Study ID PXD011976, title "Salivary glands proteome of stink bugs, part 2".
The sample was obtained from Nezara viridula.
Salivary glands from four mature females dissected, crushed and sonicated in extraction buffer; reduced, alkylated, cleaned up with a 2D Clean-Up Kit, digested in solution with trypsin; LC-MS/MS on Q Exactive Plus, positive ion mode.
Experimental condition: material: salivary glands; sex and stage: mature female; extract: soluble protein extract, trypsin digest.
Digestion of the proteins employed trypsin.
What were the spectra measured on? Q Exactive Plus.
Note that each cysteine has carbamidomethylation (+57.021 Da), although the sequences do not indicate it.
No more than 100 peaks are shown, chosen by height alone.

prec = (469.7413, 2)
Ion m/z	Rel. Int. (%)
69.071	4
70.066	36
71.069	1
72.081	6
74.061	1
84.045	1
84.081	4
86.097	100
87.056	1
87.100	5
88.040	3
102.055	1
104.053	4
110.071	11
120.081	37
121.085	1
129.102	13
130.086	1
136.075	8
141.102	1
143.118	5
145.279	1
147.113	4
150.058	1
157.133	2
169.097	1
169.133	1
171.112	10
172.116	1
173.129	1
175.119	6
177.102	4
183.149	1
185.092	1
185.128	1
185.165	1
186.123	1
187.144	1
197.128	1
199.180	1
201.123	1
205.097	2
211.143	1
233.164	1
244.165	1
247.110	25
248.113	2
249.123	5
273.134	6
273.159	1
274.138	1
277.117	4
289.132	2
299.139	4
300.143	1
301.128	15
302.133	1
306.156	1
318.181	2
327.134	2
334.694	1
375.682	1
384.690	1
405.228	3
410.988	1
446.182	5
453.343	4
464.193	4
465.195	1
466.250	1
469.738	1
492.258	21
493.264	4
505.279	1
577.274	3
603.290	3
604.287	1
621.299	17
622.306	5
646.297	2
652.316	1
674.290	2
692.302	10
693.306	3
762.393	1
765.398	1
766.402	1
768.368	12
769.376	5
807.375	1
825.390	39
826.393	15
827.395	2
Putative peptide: IGFESVMR - near certain
Formula: C41H67N11O12S | Calculated mass: 937.4691 Da | Error: -1.2 ppm | Cleavages seen: 7 of 7 | Protein: Uncharacterized protein (NEZAVI_LOCUS3229, A0A9P0GYF8) | Location: 821-828 | Taxon: Nezara viridula | Measured neutral mass: 937.468 Da | Order not shown by the fragments: none
Fragment ions:
- 86.097: L/I immonium
- 825.390: y7
- 120.081: F immonium
- 492.258: y4
- 621.299: y5
- 826.393: y7 iso1
- 768.368: y6
- 171.112: b2
- 72.081: V immonium
- 175.119: y1
- 622.306: y5 iso1
- 87.100: L/I immonium iso1
- 249.123: internal FE-CO
- 143.118: a2
- 769.376: y6 iso1
- 104.053: M immonium
- 493.264: y4 iso1
- 177.102: internal GF-CO
- 277.117: internal FE
- 405.228: y3
- 603.290: y5-H2O
- 318.181: b3
- 205.097: internal GF
- 289.132: y2-NH3
- 827.395: y7 iso2
- 375.682: y6-H2O 2+
- 84.045: E-H2O immonium
- 384.690: y6 2+
- 121.085: F immonium iso1
- 306.156: y2
- 102.055: E immonium
- 807.375: y7-H2O
- 172.116: b2 iso1
- 469.738: precursor 2+